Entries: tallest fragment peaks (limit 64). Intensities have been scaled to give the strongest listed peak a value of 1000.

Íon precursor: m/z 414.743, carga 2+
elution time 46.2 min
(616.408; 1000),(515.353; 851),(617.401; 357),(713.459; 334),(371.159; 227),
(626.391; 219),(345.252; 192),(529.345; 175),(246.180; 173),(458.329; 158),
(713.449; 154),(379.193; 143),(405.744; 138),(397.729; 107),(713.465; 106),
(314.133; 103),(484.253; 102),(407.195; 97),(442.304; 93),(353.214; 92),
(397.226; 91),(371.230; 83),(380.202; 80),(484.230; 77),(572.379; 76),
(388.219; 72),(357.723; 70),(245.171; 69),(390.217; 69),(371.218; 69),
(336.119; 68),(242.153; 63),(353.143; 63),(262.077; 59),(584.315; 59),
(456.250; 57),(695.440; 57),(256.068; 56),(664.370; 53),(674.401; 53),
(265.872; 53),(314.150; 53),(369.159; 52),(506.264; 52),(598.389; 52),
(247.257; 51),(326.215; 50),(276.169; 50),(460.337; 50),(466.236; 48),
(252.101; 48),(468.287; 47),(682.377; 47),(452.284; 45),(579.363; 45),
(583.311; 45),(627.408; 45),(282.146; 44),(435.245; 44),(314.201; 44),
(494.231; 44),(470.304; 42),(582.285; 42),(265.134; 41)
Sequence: DPTGIVVK 99%
Modifications: none; Chemical formula: C37H65N9O12; Monoisotopic mass: 827.4753 Da; Bonds covered: 7 of 7; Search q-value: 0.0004; Measured neutral mass: 827.471 Da; Specificity: one end was not made by the enzyme
Annotated peaks: {"y6+": 616.408, "y5+": 515.353, "y7+": 713.459, "b4+": 371.159, "y3+": 345.252, "y2+": 246.180, "y4+": 458.329, "parent-H2O++": 405.744, "b3+": 314.133, "int TGIV": 371.230, "b4-H2O+": 353.143, "y7-H2O+": 695.440, "b7-H2O+": 664.370, "y6-H2O+": 598.389, "b5-H2O+": 466.236, "b7+": 682.377, "b6+": 583.311}

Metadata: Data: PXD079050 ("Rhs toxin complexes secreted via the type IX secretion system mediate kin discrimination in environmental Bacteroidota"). The sample comes from Chryseobacterium nematophagum. Sample conditions: material: culture supernatant (secreted proteins); genotype: wild type; time: overnight culture; extract: TCA precipitation. Protein cleavage by trypsin. Measured on timsTOF HT.